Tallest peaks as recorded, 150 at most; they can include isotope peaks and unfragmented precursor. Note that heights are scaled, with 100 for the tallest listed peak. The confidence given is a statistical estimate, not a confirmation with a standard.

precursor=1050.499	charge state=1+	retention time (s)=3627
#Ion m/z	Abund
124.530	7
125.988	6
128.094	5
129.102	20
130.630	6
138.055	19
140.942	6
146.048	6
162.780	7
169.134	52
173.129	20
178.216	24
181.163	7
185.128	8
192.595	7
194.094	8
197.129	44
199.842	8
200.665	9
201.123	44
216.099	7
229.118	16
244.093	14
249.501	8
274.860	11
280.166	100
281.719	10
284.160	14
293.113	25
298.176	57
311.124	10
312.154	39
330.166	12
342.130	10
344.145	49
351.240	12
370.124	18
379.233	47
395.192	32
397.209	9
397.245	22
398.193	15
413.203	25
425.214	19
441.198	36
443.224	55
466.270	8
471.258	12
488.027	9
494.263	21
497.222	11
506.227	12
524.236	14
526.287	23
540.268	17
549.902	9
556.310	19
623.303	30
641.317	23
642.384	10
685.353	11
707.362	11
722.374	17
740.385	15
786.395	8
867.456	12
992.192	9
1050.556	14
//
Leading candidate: VEDPVTVEY
Match probability: 0.99
Modifications: none
Calculated monoisotopic mass: 1049.4917 Da
Explained intensity: 45%
Residues whose order the peaks leave open: V1-E2, E8-Y9
Annotated peaks: 311.124 = y2; 707.362 = y6; 229.118 = b2; 344.145 = b3; 441.198 = b4; 540.268 = b5; 641.317 = b6; 740.385 = b7; 293.113 = y2-18; 623.303 = b6-18; 722.374 = b7-18; 201.123 = a2; 413.203 = a4; 280.166 = int. PVT-18; 298.176 = int. PVT; 312.154 = int. DPV; 330.166 = int. TVE; 342.130 = int. EDP; 397.245 = int. PVTV; 526.287 = int. PVTVE

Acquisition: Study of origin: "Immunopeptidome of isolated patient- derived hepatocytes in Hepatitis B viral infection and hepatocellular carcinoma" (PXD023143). The analysed material came from Homo sapiens. Sample details: extract: HLA-I bound peptides (immunoprecipitation). The analysis was done without digesting the sample with a protease. Fragmentation: HCD; instrument: Orbitrap Fusion Lumos.